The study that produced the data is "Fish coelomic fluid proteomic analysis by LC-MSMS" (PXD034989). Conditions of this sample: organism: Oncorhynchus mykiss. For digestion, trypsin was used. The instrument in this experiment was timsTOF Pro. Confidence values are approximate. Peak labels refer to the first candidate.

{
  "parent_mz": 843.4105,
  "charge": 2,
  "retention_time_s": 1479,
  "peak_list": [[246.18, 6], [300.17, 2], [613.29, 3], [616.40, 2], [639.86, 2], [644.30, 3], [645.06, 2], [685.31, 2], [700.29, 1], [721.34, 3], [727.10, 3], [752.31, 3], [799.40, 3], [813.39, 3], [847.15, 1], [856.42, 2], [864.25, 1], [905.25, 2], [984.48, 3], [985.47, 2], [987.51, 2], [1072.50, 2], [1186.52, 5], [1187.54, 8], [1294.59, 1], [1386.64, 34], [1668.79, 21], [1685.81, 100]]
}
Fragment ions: 1685.81 is precursor, 1386.64 is y13, 246.18 is y2, 1186.52 is y11, 613.29 is y5, 813.39 is b7-NH3, 799.40 is y7, 984.48 is y9, 856.42 is y8, 300.17 is b2, 685.31 is y13-NH3++
Proposed sequence: WITVDSQGVSDHDVK
Estimated confidence: confident, 99%
Calculated monoisotopic mass: 1684.8057 Da
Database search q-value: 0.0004
From protein: Heme-binding protein soul2 (soul2, A0A060WVW2)
Neutral mass: 1684.806 Da